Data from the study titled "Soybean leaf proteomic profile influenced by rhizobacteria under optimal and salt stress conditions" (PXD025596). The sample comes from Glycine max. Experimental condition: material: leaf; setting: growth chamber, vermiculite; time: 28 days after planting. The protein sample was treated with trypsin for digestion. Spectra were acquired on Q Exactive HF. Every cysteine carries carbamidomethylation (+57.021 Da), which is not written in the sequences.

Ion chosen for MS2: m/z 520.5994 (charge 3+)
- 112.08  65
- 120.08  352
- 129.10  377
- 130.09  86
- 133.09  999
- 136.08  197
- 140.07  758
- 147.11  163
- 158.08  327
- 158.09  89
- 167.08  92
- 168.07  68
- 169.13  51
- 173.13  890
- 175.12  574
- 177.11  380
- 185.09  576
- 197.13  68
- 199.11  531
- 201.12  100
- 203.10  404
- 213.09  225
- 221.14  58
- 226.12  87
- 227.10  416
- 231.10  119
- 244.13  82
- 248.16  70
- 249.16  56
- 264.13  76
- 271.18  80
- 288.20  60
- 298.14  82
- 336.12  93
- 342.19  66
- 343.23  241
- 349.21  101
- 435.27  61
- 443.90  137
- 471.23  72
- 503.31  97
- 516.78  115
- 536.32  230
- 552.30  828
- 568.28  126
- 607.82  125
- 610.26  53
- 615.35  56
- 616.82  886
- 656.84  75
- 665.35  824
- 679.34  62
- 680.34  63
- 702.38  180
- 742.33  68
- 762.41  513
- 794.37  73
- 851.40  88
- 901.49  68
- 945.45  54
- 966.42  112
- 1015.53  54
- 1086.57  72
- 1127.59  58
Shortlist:
  ETPEANRPETFLR, 99%
Modified residues: none | Calculated monoisotopic mass: 1558.7740 Da | Error: +1.5 ppm | Intensity explained: 45% | Cleavages seen: 9 of 12 | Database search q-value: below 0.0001 | Precursor neutral mass: 1558.776 Da | Residues the ladder does not order: E1-T2, N6-R7, P8-E9
Explained peaks:
F immonium: 120.08
y1-NH3: 158.09
y1: 175.12
int(TP): 199.11
a2: 203.10
b2-H2O: 213.09
int(PE): 227.10
b2: 231.10
y2-NH3: 271.18
y2: 288.20
int(PEA): 298.14
int(ANR): 342.19
y3: 435.27
y11+++: 443.90
int(EANR): 471.23
y8++: 516.78
y4: 536.32
y9++: 552.30
int(PEANR): 568.28
y10-H2O++: 607.82
y10++: 616.82
y11-NH3++: 656.84
y6: 762.41
y7-NH3: 901.49
y8-NH3: 1015.53
y9-NH3: 1086.57